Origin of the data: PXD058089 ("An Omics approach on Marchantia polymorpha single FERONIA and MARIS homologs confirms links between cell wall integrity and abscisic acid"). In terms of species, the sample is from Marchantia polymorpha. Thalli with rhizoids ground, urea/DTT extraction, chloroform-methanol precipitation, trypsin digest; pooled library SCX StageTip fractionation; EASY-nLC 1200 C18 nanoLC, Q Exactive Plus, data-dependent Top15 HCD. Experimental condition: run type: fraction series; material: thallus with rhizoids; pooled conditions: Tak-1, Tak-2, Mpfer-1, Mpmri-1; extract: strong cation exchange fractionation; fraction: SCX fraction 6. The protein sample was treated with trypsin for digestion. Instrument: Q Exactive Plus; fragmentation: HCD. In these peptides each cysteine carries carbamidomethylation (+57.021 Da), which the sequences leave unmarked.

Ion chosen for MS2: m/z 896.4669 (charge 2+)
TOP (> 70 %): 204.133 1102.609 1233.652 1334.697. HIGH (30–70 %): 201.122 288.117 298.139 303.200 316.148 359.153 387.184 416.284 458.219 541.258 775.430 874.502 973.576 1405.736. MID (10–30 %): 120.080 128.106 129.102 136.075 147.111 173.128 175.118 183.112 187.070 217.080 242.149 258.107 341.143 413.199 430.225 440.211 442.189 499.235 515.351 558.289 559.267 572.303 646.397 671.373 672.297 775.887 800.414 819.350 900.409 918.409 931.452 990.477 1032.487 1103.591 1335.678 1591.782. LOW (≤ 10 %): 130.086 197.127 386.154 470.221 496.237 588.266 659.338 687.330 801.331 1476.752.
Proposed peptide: VTDAATMEVVEMVLVGK
Probability: 99%
Modifications: none | Elemental formula: C77H134N18O26S2 | Precursor error: +1.9 ppm | Share of listed intensity explained: 79% | Cleavages seen: 15 of 16 | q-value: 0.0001 | Protein match: acetylglutamate kinase (AXG93_2752s1960, A0A176VTP7) | Location: 152-168 | Species: Marchantia polymorpha | Measured neutral mass: 1790.919 Da
Annotation:
  129.102 y1-H2O
  130.086 y1-NH3
  147.111 y1
  173.128 a2
  183.112 b2-H2O
  187.070 internal DA
  201.122 b2
  204.133 y2
  217.080 internal TD
  258.107 internal DAA
  288.117 internal TDA
  298.139 b3-H2O
  303.200 y3
  316.148 b3
  359.153 internal TDAA
  387.184 b4
  416.284 y4
  430.225 a5
  440.211 b5-H2O
  458.219 b5
  515.351 y5
  541.258 b6-H2O
  559.267 b6
  646.397 y6
  659.338 y12-NH3++
  672.297 b7-H2O
  775.430 y7
  801.331 b8-H2O
  819.350 b8
  874.502 y8
  900.409 b9-H2O
  918.409 b9
  973.576 y9
  1102.609 y10
  1233.652 y11
  1334.697 y12
  1405.736 y13
  1476.752 y14
  1591.782 y15